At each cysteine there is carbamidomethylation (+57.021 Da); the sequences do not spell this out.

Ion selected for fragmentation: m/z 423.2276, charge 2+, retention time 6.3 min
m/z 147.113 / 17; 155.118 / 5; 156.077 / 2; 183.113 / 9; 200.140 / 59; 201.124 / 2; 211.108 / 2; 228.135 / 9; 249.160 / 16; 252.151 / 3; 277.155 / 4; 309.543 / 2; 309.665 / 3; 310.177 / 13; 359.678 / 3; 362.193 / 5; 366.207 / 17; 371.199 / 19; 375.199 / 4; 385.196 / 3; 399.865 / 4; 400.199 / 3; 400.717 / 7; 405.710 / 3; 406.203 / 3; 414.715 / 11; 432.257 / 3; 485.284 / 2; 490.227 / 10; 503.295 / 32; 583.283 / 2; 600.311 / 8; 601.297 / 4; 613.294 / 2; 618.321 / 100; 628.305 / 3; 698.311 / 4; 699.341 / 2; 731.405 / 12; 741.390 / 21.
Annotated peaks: 618.321 = y(5), 200.140 = a(2), 503.295 = y(4), 147.113 = y(1), 366.207 = y(6)(2+), 731.405 = y(6), 414.715 = p-NH3(2+), 228.135 = b(2), 600.311 = y(5)-H2O, 601.297 = y(5)-NH3, 309.665 = y(5)(2+), 252.151 = y(4)(2+), 432.257 = y(3), 485.284 = y(4)-H2O, 211.108 = b(2)-NH3, 699.341 = b(6)
Peptide call: NLDAREK
Reliability: confident, 98%
Modified residues: none
Monoisotopic mass: 844.4403 Da
Bonds covered: 5 of 6
Protein match: Bcl-2-associated transcription factor 1 (BCLAF1, Q9NYF8)
Measured neutral mass: 844.441 Da
Order not shown by the fragments: R5-E6

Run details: The study's record names Homo sapiens and Mus musculus. Experimental condition: genotype: JMJD5 catalytically dead mutant. For digestion, trypsin was used. The instrument in this experiment was Orbitrap Fusion Lumos; ions were fragmented by HCD.